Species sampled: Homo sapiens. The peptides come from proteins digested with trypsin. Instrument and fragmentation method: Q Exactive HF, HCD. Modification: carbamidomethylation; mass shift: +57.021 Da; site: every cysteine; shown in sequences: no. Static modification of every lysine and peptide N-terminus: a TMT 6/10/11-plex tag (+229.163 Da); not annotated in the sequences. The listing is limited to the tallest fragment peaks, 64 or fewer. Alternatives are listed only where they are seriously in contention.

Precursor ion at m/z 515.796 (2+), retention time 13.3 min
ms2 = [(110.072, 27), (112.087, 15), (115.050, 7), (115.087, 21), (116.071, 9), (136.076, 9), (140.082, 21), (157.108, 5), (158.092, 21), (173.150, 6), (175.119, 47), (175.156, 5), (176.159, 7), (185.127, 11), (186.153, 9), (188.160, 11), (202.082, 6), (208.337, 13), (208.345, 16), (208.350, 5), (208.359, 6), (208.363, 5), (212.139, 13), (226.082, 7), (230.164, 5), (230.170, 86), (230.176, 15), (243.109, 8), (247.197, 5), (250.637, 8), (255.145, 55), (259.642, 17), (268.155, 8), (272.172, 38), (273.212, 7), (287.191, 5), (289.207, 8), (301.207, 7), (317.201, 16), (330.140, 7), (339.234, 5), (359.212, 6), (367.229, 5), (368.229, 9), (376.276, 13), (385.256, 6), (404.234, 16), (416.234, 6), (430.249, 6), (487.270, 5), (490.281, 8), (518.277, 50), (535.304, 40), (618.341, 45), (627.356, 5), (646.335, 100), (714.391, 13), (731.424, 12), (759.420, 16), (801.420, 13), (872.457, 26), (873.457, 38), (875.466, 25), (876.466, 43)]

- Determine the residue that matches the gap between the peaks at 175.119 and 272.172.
  A residue mass of 97.053, that of proline (P), matches the observed gap of 97.053.

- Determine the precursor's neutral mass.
  1029.577 Da = 2 × (m/z − 1.00728).

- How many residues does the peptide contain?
  Length: 7 residues.

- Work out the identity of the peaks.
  {"y1 +R": 175.119, "y2 +P": 272.172, "y3 +L": 385.256, "y5 +NQ": 627.356, "y6 +S": 714.391, "b1 +S": 317.201, "b2 +S": 404.234, "b3 +N": 518.277, "b4 +Q": 646.335, "b5 +L": 759.420, "y1-18": 157.108, "y1-17": 158.092, "y2-17": 255.145, "y3-17": 368.229, "a1": 289.207, "a3": 490.281, "a4": 618.341, "a5": 731.424, "SNQ internal": 330.140, "immonium R-17": 112.087, "intact tag": 230.170}

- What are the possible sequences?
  {"SSNQLPR": "99%"}

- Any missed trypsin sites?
  None present.

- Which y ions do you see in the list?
  y1, y2, y3, y5 and y6.

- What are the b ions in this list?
  b1, b2, b3, b4 and b5.

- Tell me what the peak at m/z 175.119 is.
  That peak, m/z 175.119, is y1: the last residue (R), charge 1+.